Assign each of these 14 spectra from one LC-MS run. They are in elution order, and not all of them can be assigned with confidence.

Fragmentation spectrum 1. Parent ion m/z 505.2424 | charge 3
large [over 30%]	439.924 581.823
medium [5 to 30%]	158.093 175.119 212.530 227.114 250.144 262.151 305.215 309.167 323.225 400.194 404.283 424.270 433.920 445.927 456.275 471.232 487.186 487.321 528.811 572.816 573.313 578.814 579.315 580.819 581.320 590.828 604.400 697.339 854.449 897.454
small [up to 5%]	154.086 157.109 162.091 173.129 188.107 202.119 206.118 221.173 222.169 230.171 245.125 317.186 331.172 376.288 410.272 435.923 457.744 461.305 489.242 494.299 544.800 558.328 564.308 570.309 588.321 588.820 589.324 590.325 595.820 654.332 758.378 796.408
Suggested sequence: [TMTpro]-VTVSRAS[Phospho]S[Phospho]SR (70%); or [TMTpro]-VTVS[Phospho]RASS[Phospho]SR (15%)
Ion assignments under the best match:
175.12  y1
262.15  y2
404.28  b1
604.40  b3
424.27  b5^2+
157.11  y1-H2O
158.09  y1-NH3
245.13  y2-NH3
331.17  y3-H3PO4
487.32  b2-H2O
494.30  b7-H3PO4^2+
376.29  a1
305.22  tag ion

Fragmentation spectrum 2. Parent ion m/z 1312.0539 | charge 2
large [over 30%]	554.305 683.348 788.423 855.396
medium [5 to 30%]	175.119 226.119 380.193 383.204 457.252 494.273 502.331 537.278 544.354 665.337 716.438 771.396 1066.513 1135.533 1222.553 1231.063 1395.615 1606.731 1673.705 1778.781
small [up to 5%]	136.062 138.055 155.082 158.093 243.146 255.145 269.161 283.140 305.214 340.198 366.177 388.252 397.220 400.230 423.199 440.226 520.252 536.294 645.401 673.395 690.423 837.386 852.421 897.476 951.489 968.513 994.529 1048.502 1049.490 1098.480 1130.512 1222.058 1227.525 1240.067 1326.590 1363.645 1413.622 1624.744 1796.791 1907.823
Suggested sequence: [TMTpro]-M[Oxidation]REDYDS[Phospho]VEQDGDEPGPQR (99%)
Ion assignments:
175.12  y1
400.23  y3
457.25  y4
554.31  y5
683.35  y6
855.40  y8
1098.48  y10
1227.53  y11
1326.59  y12
852.42  b4
1130.51  b6
158.09  y1-NH3
383.20  y3-NH3
440.23  y4-NH3
537.28  y5-NH3
665.34  y6-H2O
837.39  y8-H2O
1395.62  y13-H3PO4
1673.71  y15-H3PO4
544.35  b2-CH4SO
673.40  b3-CH4SO
788.42  b4-CH4SO
951.49  b5-CH4SO
1066.51  b6-CH4SO
155.08  int. PG
226.12  int. PQ
283.14  int. GPQ
380.19  int. PGPQ
305.21  tag ion

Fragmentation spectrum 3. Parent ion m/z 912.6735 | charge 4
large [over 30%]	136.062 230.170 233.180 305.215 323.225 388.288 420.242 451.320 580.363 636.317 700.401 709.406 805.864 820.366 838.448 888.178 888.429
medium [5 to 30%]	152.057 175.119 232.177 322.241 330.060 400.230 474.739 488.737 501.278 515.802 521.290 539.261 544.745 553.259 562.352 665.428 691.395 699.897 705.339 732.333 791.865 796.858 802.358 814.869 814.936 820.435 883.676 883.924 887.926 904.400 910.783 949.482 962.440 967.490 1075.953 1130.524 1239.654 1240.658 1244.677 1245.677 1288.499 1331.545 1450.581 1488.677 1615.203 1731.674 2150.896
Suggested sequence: [TMTpro]-DTDS[Phospho]DREAGTETGGENNDK[TMTpro]EEEEK[TMTpro] (99%)
Ion assignments:
451.32  y1
580.36  y2
709.41  y3
838.45  y4
967.49  y5
700.40  y6^2+
814.94  y8^2+
910.78  y19^3+
420.24  b1
521.29  b2
636.32  b3
1331.55  b9
562.35  y2-H2O
691.40  y3-H2O
820.44  y4-H2O
949.48  y5-H2O
705.34  b4-H3PO4
820.37  b5-H3PO4
488.74  b6-H3PO4^2+
553.26  b7-H3PO4^2+
732.33  b11-H3PO4^2+
904.40  b15-H3PO4^2+
2150.90  b18-H3PO4
1075.95  b18-H3PO4^2+
888.18  precursor-H3PO4^4+
305.22  tag ion
888.43  precursor-H3PO4^4+ isotope

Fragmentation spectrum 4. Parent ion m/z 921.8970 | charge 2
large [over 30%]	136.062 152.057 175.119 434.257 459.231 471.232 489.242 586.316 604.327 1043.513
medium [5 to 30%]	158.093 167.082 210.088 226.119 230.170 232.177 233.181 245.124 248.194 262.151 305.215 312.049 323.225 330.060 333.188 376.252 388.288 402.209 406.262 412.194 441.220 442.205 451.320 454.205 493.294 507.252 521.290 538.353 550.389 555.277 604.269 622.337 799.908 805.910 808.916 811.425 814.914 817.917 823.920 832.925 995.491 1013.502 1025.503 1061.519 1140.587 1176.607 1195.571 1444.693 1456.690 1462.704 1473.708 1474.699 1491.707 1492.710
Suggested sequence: [TMTpro]-EST[Phospho]PQTLDSS[Phospho]ASR (65%); or [TMTpro]-ESTPQT[Phospho]LDSS[Phospho]ASR (20%); or [TMTpro]-EST[Phospho]PQT[Phospho]LDSSASR (5%)
Ion assignments under the best match:
175.12  y1
262.15  y2
333.19  y3
434.26  b1
521.29  b2
158.09  y1-NH3
245.12  y2-NH3
402.21  y4-H3PO4
489.24  y5-H3PO4
604.27  y6-H3PO4
1043.51  y10-H3PO4
604.33  b3-H3PO4
406.26  a1
493.29  a2
555.28  int. PQTLD
305.22  tag ion

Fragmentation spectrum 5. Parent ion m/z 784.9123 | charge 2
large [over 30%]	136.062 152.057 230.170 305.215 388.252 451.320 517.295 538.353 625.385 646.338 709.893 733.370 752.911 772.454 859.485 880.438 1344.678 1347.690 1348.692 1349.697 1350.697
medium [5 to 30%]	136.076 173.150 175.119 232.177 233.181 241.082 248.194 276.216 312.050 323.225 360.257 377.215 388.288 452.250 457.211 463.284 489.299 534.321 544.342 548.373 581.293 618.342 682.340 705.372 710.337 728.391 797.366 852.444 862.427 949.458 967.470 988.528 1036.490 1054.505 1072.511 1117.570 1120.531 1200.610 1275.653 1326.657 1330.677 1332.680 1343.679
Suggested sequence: [TMTpro]-M[Oxidation]EESFSSK[TMTpro] (99%)
Ion assignments:
451.32  y1
538.35  y2
625.39  y3
772.45  y4
859.49  y5
988.53  y6
1117.57  y7
452.25  b1
581.29  b2
710.34  b3
797.37  b4
517.30  b2-CH4SO
646.34  b3-CH4SO
733.37  b4-CH4SO
880.44  b5-CH4SO
967.47  b6-CH4SO
1054.51  b7-CH4SO
682.34  a3
752.91  precursor-CH4SO^2+
305.22  tag ion

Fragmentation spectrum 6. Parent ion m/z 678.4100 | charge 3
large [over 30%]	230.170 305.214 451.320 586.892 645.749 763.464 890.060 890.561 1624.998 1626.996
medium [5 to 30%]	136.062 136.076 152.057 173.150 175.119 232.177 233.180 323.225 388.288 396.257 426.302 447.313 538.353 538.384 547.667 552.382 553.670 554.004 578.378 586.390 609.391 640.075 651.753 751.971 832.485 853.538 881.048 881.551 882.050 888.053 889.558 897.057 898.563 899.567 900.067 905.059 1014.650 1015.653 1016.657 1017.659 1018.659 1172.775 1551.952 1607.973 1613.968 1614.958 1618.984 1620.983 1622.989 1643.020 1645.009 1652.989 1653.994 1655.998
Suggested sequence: [TMTpro]-K[TMTpro]RPLS[Phospho]PQSK[TMTpro] (99%)
Ion assignments:
451.32  y1
538.35  y2
763.46  y4
447.31  b2^2+
552.38  b4^2+
832.49  y5-H3PO4
1172.78  b5-H3PO4
586.89  b5-H3PO4^2+
645.75  precursor-H3PO4^3+
305.21  tag ion

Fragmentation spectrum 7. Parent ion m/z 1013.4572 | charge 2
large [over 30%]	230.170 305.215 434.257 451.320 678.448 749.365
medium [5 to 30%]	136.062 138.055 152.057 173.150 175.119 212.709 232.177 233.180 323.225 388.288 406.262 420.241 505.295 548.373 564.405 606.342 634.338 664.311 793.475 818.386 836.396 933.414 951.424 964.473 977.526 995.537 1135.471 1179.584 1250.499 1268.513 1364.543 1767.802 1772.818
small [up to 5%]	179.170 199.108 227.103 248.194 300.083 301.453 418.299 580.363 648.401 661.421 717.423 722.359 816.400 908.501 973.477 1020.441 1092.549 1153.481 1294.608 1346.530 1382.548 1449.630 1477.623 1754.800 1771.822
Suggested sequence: [TMTpro]-EAEDSDS[Phospho]DDNIK[TMTpro] (90%)
Ion assignments:
451.32  y1
564.41  y2
678.45  y3
793.48  y4
908.50  y5
434.26  b1
505.30  b2
634.34  b3
749.37  b4
836.40  b5
951.42  b6
661.42  y3-NH3
977.53  y6-H3PO4
1092.55  y7-H3PO4
1179.58  y8-H3PO4
1294.61  y9-H3PO4
818.39  b5-H2O
933.41  b6-H2O
1020.44  b7-H3PO4
1135.47  b8-H3PO4
1250.50  b9-H3PO4
1364.54  b10-H3PO4
1477.62  b11-H3PO4
406.26  a1
606.34  a3
964.47  precursor-H3PO4^2+
305.22  tag ion

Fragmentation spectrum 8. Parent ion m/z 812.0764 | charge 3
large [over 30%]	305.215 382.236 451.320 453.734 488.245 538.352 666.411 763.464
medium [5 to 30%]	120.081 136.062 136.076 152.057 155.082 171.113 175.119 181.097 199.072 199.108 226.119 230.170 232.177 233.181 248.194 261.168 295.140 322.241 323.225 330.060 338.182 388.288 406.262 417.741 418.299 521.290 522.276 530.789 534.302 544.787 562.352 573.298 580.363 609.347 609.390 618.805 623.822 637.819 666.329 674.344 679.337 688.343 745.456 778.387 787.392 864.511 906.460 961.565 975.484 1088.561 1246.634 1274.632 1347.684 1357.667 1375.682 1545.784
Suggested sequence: [TMTpro]-TDRGGDS[Phospho]IGETPTPGASK[TMTpro] (99%)
Ion assignments:
451.32  y1
538.35  y2
609.39  y3
666.41  y4
763.46  y5
382.24  y5^2+
864.51  y6
961.57  y7
406.26  b1
521.29  b2
906.46  b6
453.73  b6^2+
261.17  y2-NH3^2+
745.46  y5-H2O
975.48  b7-H3PO4
488.25  b7-H3PO4^2+
1088.56  b8-H3PO4
544.79  b8-H3PO4^2+
573.30  b9-H3PO4^2+
1274.63  b10-H3PO4
637.82  b10-H3PO4^2+
1375.68  b11-H3PO4
688.34  b11-H3PO4^2+
787.39  b13-H3PO4^2+
155.08  int. PG
171.11  int. IG
181.10  int. TP-H2O
199.11  int. TP
226.12  int. PGA
305.22  tag ion

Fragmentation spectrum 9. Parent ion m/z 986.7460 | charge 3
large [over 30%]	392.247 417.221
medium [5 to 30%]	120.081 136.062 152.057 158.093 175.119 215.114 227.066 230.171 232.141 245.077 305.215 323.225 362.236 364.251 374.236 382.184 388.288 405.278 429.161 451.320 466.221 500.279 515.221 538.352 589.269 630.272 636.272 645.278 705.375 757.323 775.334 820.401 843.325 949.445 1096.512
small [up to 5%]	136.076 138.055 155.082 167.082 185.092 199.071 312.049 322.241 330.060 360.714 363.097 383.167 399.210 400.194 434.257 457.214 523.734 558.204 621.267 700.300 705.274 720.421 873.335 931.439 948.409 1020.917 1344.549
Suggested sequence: [TMTpro]-SPSEDEFLSC[Carbamidomethyl]DS[Phospho]SSDRGEGDGQGR (35%); or [TMTpro]-SPSEDEFLSC[Carbamidomethyl]DSS[Phospho]SDRGEGDGQGR (30%); or [TMTpro]-SPSEDEFLSC[Carbamidomethyl]DSSS[Phospho]DRGEGDGQGR (25%)
Ion assignments under the best match:
175.12  y1
232.14  y2
417.22  y4
589.27  y6
775.33  y8
931.44  y9
466.22  y9^2+
523.73  y10^2+
392.25  b1
705.38  b4
820.40  b5
949.45  b6
1096.51  b7
158.09  y1-NH3
215.11  y2-NH3
399.21  y4-H2O
400.19  y4-NH3
515.22  y5-NH3
700.30  y7-H2O
757.32  y8-H2O
457.21  y9-H2O^2+
645.28  y13-H3PO4^2+
1020.92  y19-H3PO4^2+
364.25  a1
167.08  int. PS-H2O
185.09  int. PS
227.07  int. ED-H2O
245.08  int. ED
363.10  int. SC[Carbamidomethyl]D
429.16  int. PSED
558.20  int. PSEDE
705.27  int. PSEDEF
120.08  imm F
305.22  tag ion

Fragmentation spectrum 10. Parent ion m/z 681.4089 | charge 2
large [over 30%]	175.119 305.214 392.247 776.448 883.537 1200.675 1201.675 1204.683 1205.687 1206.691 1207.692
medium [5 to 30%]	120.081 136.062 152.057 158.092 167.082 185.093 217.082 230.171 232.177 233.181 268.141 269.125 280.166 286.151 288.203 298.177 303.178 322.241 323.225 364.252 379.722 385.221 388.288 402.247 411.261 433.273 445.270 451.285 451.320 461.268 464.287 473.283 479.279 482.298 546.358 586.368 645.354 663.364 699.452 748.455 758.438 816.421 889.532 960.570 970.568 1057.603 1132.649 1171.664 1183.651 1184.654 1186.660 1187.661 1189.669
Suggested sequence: [TMTpro]-SSPSILAVQR (99%)
Ion assignments:
175.12  y1
303.18  y2
402.25  y3
473.28  y4
586.37  y5
699.45  y6
883.54  y8
970.57  y9
392.25  b1
479.28  b2
663.36  b4
776.45  b5
889.53  b6
960.57  b7
158.09  y1-NH3
286.15  y2-NH3
385.22  y3-NH3
461.27  b2-H2O
645.35  b4-H2O
758.44  b5-H2O
364.25  a1
451.29  a2
748.46  a5
280.17  int. PSI-H2O
298.18  int. PSI
411.26  int. PSIL
482.30  int. PSILA
305.21  tag ion

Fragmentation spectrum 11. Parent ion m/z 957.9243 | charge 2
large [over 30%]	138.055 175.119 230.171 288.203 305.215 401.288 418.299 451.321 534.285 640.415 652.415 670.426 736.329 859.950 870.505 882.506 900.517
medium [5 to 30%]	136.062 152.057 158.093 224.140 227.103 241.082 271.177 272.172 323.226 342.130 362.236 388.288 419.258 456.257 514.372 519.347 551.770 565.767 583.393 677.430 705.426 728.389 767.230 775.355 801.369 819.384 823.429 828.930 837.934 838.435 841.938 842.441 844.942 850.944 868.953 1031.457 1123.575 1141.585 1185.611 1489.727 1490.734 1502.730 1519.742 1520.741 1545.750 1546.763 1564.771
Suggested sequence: [TMTpro]-GGDTS[Phospho]DTESS[Phospho]IIIR (45%); or [TMTpro]-GGDT[Phospho]SDTESS[Phospho]IIIR (40%); or [TMTpro]-GGDTS[Phospho]DTES[Phospho]SIIIR (5%); or [TMTpro]-GGDT[Phospho]SDTES[Phospho]SIIIR (5%)
Ion assignments under the best match:
175.12  y1
288.20  y2
401.29  y3
514.37  y4
362.24  b1
419.26  b2
534.29  b3
158.09  y1-NH3
271.18  y2-NH3
583.39  y5-H3PO4
670.43  y6-H3PO4
900.52  y8-H3PO4
819.38  b6-H3PO4
305.22  tag ion

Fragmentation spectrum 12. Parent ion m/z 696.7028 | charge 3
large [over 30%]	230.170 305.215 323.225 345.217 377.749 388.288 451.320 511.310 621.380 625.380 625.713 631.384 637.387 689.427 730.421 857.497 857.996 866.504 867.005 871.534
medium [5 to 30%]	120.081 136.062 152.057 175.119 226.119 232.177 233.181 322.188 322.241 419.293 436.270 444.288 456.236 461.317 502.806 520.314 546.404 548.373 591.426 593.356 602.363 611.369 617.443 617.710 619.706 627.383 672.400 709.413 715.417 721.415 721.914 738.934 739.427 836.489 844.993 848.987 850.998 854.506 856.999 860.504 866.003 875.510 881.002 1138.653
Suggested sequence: [TMTpro]-RIDIS[Phospho]PS[Phospho]TFRK[TMTpro] (50%); or [TMTpro]-RIDIS[Phospho]PST[Phospho]FRK[TMTpro] (50%)
Ion assignments under the best match:
451.32  y1
377.75  y3^2+
461.32  b1
689.43  b3
345.22  b3^2+
511.31  y6-H3PO4^2+
672.40  b3-NH3
871.53  b5-H3PO4
436.27  b5-H3PO4^2+
546.40  a2
120.08  imm F
305.22  tag ion

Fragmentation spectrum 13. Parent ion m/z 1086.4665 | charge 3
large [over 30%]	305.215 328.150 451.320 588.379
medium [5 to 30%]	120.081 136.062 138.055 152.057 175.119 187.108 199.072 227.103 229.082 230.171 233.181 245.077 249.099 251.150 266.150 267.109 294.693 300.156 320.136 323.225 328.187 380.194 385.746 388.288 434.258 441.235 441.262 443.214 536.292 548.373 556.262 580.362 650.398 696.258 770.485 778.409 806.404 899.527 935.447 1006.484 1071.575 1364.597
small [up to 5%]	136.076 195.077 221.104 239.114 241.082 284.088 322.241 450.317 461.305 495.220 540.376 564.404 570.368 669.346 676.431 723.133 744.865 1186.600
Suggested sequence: [Acetyl]-ADVLDLHEAGGEDFAM[Oxidation]DEDGDES[Phospho]IHK[TMTpro] (99%)
Ion assignments:
451.32  y1
588.38  y2
294.69  y2^2+
229.08  b2
328.15  b3
441.24  b4
556.26  b5
669.35  b6
806.40  b7
935.45  b8
1006.48  b9
1364.60  b13
570.37  y2-H2O
770.49  y4-H3PO4
385.75  y4-H3PO4^2+
899.53  y5-H3PO4
1071.58  y7-H3PO4
536.29  y7-H3PO4^2+
1186.60  y8-H3PO4
300.16  a3
778.41  a7
239.11  int. HE-CO
245.08  int. ED
249.10  int. HE-H2O
251.15  int. LH
267.11  int. HE
328.19  int. DVL
380.19  int. LHE
443.21  int. DVLD
495.22  int. DLHE
120.08  imm F
305.22  tag ion

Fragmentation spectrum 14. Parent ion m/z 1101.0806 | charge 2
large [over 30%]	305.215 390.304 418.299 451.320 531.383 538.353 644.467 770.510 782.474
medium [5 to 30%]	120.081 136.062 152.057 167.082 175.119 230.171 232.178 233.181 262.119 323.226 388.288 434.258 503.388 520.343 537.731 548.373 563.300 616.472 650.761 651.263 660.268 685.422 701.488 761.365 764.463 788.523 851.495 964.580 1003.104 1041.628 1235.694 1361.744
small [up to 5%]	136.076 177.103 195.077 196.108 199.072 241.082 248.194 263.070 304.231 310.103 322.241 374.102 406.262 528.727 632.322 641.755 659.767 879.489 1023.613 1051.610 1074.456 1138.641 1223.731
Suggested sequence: [TMTpro]-LLLGS[Phospho]PSSLS[Phospho]PFSK[TMTpro] (98%)
Ion assignments:
451.32  y1
538.35  y2
685.42  y3
782.47  y4
418.30  b1
531.38  b2
644.47  b3
701.49  b4
520.34  y2-H2O
764.46  y4-H2O
851.50  y5-H3PO4
964.58  y6-H3PO4
1051.61  y7-H3PO4
1138.64  y8-H3PO4
1235.69  y9-H3PO4
770.51  b5-H3PO4
1041.63  b8-H3PO4
390.30  a1
503.39  a2
616.47  a3
120.08  imm F
305.22  tag ion

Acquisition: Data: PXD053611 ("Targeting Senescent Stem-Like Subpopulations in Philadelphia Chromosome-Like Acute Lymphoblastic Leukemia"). Organism of origin: Mus musculus. Cells were lysed, digested, desalted and labelled with TMT16, then pooled. The pool was separated by high-pH HPLC into 40 fractions concatenated to 20. Phosphopeptides were enriched with TiO2 and analysed on a Q Exactive HF. Sample details: run type: fraction series; material: leukemia cells from xenograft; health: CRLF2-rearranged Ph-like B-cell acute lymphoblastic leukemia; treatment: ruxolitinib in vivo; extract: TiO2 phosphopeptide enrichment; mixed channels: ruxolitinib 0, 3, 7, 28, 56 days in two xenograft models; fraction: 5. Digest: trypsin. Fragmentation was carried out by HCD, with Q Exactive HF as the instrument.